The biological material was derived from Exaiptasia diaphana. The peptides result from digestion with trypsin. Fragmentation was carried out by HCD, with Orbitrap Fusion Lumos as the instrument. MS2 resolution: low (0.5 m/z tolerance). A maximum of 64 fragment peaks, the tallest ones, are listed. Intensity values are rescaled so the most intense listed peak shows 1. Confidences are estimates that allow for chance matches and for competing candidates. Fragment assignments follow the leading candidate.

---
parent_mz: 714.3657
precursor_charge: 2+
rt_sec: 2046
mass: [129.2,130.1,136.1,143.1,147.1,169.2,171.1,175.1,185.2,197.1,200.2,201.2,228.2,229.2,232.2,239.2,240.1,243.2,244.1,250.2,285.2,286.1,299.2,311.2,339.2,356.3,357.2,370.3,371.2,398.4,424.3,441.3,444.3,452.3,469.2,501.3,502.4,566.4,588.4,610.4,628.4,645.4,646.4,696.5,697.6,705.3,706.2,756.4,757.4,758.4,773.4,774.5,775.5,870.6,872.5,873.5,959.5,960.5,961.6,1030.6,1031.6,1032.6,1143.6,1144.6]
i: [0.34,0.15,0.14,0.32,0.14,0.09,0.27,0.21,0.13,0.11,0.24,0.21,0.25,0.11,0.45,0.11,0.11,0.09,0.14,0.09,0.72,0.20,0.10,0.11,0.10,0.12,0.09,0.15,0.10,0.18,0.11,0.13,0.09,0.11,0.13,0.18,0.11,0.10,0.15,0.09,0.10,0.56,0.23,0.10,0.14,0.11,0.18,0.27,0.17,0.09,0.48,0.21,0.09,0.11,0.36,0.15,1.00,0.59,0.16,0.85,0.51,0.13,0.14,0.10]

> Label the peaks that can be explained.
y1 +R: 175.1
y2 +G: 232.2
y4 +PD: 444.3
y5 +G: 501.3
y6 +S: 588.4
y7 +G: 645.4
y8 +Q: 773.4
y9 +V: 872.5
y10 +S: 959.5
y11 +A: 1030.6
y12 +L: 1143.6
b2 +GI: 171.1
b3 +N: 285.2
b4 +L: 398.4
b5 +A: 469.2
y8-17: 756.4
b5-17: 452.3
a2: 143.1
a4: 370.3
a5: 441.3
precursor-18^2: 705.3
y7 iso1: 646.4
y8-17 iso1: 757.4
y8 iso1: 774.5
y9 iso1: 873.5
y10 iso1: 960.5
y11 iso1: 1031.6
y12 iso1: 1144.6

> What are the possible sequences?
GINLASVQGSGPDGR
Match confidence: 99%

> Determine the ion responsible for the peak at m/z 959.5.
m/z 959.5: y10, the last 10 residues (SVQGSGPDGR), charge 1+.

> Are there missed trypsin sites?
There are none.

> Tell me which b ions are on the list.
b2, b3, b4 and b5.